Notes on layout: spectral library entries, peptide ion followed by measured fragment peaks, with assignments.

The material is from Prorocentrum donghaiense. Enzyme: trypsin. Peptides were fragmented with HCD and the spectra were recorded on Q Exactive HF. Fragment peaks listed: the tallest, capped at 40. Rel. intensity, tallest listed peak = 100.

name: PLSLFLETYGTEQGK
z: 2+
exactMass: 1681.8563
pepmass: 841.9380
data:
  - m_z: 101.071
    height: 10
    ann: "immonium Q"
  - m_z: 110.071
    height: 8
  - m_z: 120.081
    height: 100
    ann: "immonium F"
  - m_z: 129.102
    height: 33
    ann: "y1-H2O+"
  - m_z: 130.086
    height: 15
    ann: "y1-NH3+"
  - m_z: 136.076
    height: 25
    ann: "immonium Y"
  - m_z: 147.113
    height: 24
    ann: "y1+"
  - m_z: 159.091
    height: 16
  - m_z: 167.020
    height: 9
  - m_z: 169.097
    height: 7
  - m_z: 171.112
    height: 8
  - m_z: 175.119
    height: 18
  - m_z: 183.149
    height: 50
    ann: "a2+"
  - m_z: 185.164
    height: 9
  - m_z: 197.127
    height: 7
  - m_z: 199.180
    height: 9
  - m_z: 201.123
    height: 12
    ann: "int(LS)"
  - m_z: 204.134
    height: 10
    ann: "y2+"
  - m_z: 205.097
    height: 12
  - m_z: 211.144
    height: 29
    ann: "b2+"
  - m_z: 217.135
    height: 10
  - m_z: 218.151
    height: 7
  - m_z: 226.117
    height: 7
  - m_z: 233.164
    height: 8
  - m_z: 235.107
    height: 8
  - m_z: 270.108
    height: 13
  - m_z: 280.165
    height: 17
    ann: "b3-H2O+"
  - m_z: 289.186
    height: 7
  - m_z: 298.175
    height: 37
    ann: "b3+"
  - m_z: 383.268
    height: 7
  - m_z: 393.248
    height: 9
    ann: "b4-H2O+"
  - m_z: 619.304
    height: 14
    ann: "y6+"
  - m_z: 782.362
    height: 8
    ann: "y7+"
  - m_z: 883.408
    height: 13
    ann: "y8+"
  - m_z: 890.443
    height: 9
  - m_z: 971.479
    height: 7
  - m_z: 1012.458
    height: 13
    ann: "y9+"
  - m_z: 1125.540
    height: 11
    ann: "y10+"
  - m_z: 1272.613
    height: 13
    ann: "y11+"
  - m_z: 1472.730
    height: 8
    ann: "y13+"
How sure: 99%

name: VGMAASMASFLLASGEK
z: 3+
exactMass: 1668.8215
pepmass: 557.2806
data:
  - m_z: 101.071
    height: 9
  - m_z: 103.054
    height: 3
  - m_z: 104.053
    height: 33
    ann: "immonium M"
  - m_z: 120.081
    height: 100
    ann: "immonium F"
  - m_z: 120.091
    height: 4
  - m_z: 129.102
    height: 20
    ann: "a2+"
  - m_z: 130.086
    height: 9
    ann: "y1-NH3+"
  - m_z: 134.993
    height: 4
  - m_z: 136.075
    height: 3
  - m_z: 147.113
    height: 15
    ann: "y1+"
  - m_z: 157.096
    height: 4
    ann: "b2+"
  - m_z: 157.133
    height: 5
  - m_z: 159.077
    height: 3
    ann: "int(AS)"
  - m_z: 183.148
    height: 3
  - m_z: 189.068
    height: 3
    ann: "int(GM)"
  - m_z: 199.182
    height: 3
  - m_z: 201.123
    height: 30
  - m_z: 204.135
    height: 4
  - m_z: 207.113
    height: 13
    ann: "int(SF-CO)"
  - m_z: 229.117
    height: 4
  - m_z: 233.163
    height: 4
    ann: "int(FL-CO)"
  - m_z: 235.107
    height: 3
    ann: "int(SF)"
  - m_z: 260.106
    height: 4
    ann: "int(GMA)"
  - m_z: 261.160
    height: 3
    ann: "int(FL)"
  - m_z: 288.137
    height: 3
    ann: "b3+"
  - m_z: 290.116
    height: 3
    ann: "int(ASM)"
  - m_z: 304.376
    height: 8
  - m_z: 331.141
    height: 3
    ann: "int(GMAA)"
  - m_z: 333.177
    height: 11
    ann: "y3+"
  - m_z: 374.239
    height: 3
  - m_z: 420.207
    height: 24
    ann: "y4+"
  - m_z: 428.196
    height: 4
  - m_z: 445.275
    height: 4
  - m_z: 491.245
    height: 35
    ann: "y5+"
  - m_z: 499.230
    height: 3
    ann: "b6-H2O+"
  - m_z: 604.329
    height: 34
    ann: "y6+"
  - m_z: 717.415
    height: 19
    ann: "y7+"
  - m_z: 758.477
    height: 8
  - m_z: 864.480
    height: 4
    ann: "y8+"
  - m_z: 951.517
    height: 4
    ann: "y9+"
How sure: 99%

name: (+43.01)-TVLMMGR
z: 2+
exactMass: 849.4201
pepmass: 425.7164
data:
  - m_z: 101.071
    height: 9
  - m_z: 103.054
    height: 4
  - m_z: 104.053
    height: 11
    ann: "immonium M"
  - m_z: 110.071
    height: 31
  - m_z: 112.087
    height: 9
    ann: "immonium R-NH3"
  - m_z: 115.086
    height: 8
  - m_z: 116.070
    height: 9
  - m_z: 120.081
    height: 89
  - m_z: 127.050
    height: 8
  - m_z: 129.102
    height: 43
  - m_z: 130.065
    height: 4
  - m_z: 130.086
    height: 16
  - m_z: 136.076
    height: 25
  - m_z: 143.117
    height: 10
  - m_z: 145.060
    height: 20
    ann: "b1+"
  - m_z: 147.113
    height: 21
  - m_z: 158.092
    height: 13
    ann: "y1-NH3+"
  - m_z: 159.091
    height: 5
  - m_z: 169.134
    height: 5
  - m_z: 173.128
    height: 75
  - m_z: 175.119
    height: 43
    ann: "y1+"
  - m_z: 177.102
    height: 5
  - m_z: 185.165
    height: 16
    ann: "int(VL-CO)"
  - m_z: 199.180
    height: 8
  - m_z: 201.123
    height: 32
  - m_z: 213.159
    height: 9
    ann: "int(VL)"
  - m_z: 215.113
    height: 9
    ann: "y2-NH3+"
  - m_z: 217.135
    height: 15
  - m_z: 226.118
    height: 68
    ann: "b2-H2O+"
  - m_z: 232.140
    height: 14
    ann: "y2+"
  - m_z: 233.164
    height: 8
  - m_z: 235.092
    height: 4
  - m_z: 244.128
    height: 18
    ann: "b2+"
  - m_z: 326.182
    height: 5
  - m_z: 346.153
    height: 12
    ann: "y3-NH3+"
  - m_z: 363.180
    height: 32
    ann: "y3+"
  - m_z: 494.220
    height: 78
    ann: "y4+"
  - m_z: 600.379
    height: 5
  - m_z: 607.304
    height: 100
    ann: "y5+"
  - m_z: 706.371
    height: 28
    ann: "y6+"
How sure: 90%